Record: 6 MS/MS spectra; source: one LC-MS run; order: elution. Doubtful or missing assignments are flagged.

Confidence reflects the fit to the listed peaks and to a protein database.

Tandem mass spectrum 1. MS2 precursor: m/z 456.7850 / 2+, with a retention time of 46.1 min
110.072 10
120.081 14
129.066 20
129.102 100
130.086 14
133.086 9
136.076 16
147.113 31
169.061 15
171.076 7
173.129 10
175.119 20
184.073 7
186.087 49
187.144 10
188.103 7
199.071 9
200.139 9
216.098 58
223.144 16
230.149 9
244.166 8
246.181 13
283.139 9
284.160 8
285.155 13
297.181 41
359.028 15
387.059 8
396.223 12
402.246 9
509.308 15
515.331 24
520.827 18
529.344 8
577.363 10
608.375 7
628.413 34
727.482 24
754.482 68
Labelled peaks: y1 (175.119) | y3 (402.246) | y4 (515.331) | y5 (628.413) | y6 (727.482) | b2 (186.087) | b3 (285.155) | b2-NH3 (169.061)
Peptide candidates: {"GQVIILNR": "99%"}
Precursor neutral mass: 911.555 Da

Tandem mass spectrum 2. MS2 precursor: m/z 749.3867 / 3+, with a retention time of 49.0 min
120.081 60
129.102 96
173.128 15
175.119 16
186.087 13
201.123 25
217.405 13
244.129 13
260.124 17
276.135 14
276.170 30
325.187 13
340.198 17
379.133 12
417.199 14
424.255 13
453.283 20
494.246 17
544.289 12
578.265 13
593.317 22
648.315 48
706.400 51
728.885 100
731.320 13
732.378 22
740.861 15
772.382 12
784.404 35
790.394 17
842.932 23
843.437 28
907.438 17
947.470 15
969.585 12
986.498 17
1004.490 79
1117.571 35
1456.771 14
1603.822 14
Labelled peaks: y1 (175.119) | y7 (784.404) | y8 (947.470) | y9 (1004.490) | y10 (1117.571) | y12 (1456.771) | y12++ (728.885) | y14++ (842.932) | b2 (276.170) | b7 (790.394) | b5-H2O (544.289) | b7-H2O (772.382) | int(GQ) (186.087) | int(PK[+114.0429]) (340.198) | int(PK[+114.0429]I) (453.283) | F immonium (120.081) | y14++ M+1 (843.437)
Peptide candidates: {"FKGQTPMPK[+114.0429]IGYGSNHLTR": "90%"}
Precursor neutral mass: 2245.138 Da

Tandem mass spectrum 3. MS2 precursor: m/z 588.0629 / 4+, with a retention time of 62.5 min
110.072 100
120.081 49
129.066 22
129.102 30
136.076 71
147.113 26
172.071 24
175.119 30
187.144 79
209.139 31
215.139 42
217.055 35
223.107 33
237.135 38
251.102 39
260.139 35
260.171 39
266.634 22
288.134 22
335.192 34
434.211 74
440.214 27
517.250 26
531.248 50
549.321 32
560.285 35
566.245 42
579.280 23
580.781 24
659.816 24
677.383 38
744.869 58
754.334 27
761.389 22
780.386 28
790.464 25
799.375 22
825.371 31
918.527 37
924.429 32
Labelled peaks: y1 (147.113) | y3 (335.192) | y5 (549.321) | y6 (677.383) | y7 (790.464) | y9 (918.527) | b2 (237.135) | b5++ (266.634) | b8++ (434.211) | b9 (924.429) | b10++ (531.248) | b11++ (580.781) | b13++ (659.816) | b13+++ (440.214) | b15++ (744.869) | b16++ (780.386) | y1-H2O (129.102) | a2 (209.139) | int(GA) (129.066) | int(TL-CO) (187.144) | int(TL) (215.139) | H immonium (110.072) | Y immonium (136.076)
Peptide candidates: {"HVASHTAYGHVTGLGALQTLSTK": "99%"}
Precursor neutral mass: 2348.222 Da

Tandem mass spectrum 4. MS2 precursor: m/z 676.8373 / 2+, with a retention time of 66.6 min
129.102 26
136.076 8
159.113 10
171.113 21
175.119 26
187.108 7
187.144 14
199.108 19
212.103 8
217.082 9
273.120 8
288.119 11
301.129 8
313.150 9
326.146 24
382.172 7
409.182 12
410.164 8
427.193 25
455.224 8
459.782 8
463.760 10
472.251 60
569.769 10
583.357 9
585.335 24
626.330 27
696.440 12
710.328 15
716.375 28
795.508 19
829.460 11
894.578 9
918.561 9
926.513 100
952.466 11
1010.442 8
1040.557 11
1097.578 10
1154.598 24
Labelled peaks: y1 (175.119) | y5 (710.328) | y6 (952.466) | b2 (217.082) | b3 (288.119)
Peptide candidates: {"TDALK[+114.0429]EMFQR": "90%"}
Precursor neutral mass: 1351.660 Da
Likely interfering peptide: TPGGNPLMIPAER (2+), giving b2 (199.108) | b4 (313.150) | b5 (427.193) | y4 (472.251) | y5 (585.335) | y6 (716.375) | y7 (829.460) | y8 (926.513) | y9 (1040.557) | y10 (1097.578) | y11 (1154.598)

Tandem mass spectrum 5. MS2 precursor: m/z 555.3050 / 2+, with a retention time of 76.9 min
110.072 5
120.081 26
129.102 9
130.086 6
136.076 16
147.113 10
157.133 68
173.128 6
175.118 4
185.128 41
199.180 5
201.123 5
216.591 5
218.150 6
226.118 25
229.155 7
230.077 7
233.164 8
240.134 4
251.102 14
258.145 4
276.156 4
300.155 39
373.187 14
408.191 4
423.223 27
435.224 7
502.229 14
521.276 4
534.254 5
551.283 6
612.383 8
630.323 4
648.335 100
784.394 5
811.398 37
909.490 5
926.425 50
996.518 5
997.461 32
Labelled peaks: y1 (147.113) | y3 (408.191) | y4 (521.276) | y8 (909.490) | y9 (996.518) | b2 (201.123) | b3 (258.145) | y1-H2O (129.102) | y1-NH3 (130.086) | b3-H2O (240.134) | a2 (173.128) | F immonium (120.081)
Peptide candidates: {"LSGAFLLC[+57.0215]TK": "90%"}
Precursor neutral mass: 1108.595 Da

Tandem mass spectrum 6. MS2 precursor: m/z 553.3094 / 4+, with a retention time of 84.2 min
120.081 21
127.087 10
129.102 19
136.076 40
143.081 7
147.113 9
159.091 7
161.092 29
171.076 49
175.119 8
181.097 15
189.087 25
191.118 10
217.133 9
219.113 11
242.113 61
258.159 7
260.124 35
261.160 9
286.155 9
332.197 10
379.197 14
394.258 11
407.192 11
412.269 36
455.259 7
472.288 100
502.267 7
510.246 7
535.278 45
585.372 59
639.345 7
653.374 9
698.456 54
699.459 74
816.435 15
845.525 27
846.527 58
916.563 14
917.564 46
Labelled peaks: y1 (147.113) | y6 (653.374) | y7 (816.435) | b2 (286.155) | y1-H2O (129.102) | a2 (258.159) | F immonium (120.081) | Y immonium (136.076) | W immonium (159.091)
Peptide candidates: {"VWIKPNGELPFLYGNHVVK": "60%", "something else": "40%"}
Precursor neutral mass: 2209.208 Da

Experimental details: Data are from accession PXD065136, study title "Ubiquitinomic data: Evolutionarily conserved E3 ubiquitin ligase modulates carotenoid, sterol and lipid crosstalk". The sample comes from Phaffia rhodozyma. Proteolysis was carried out with trypsin. Acquired on Q Exactive HF-X with HCD.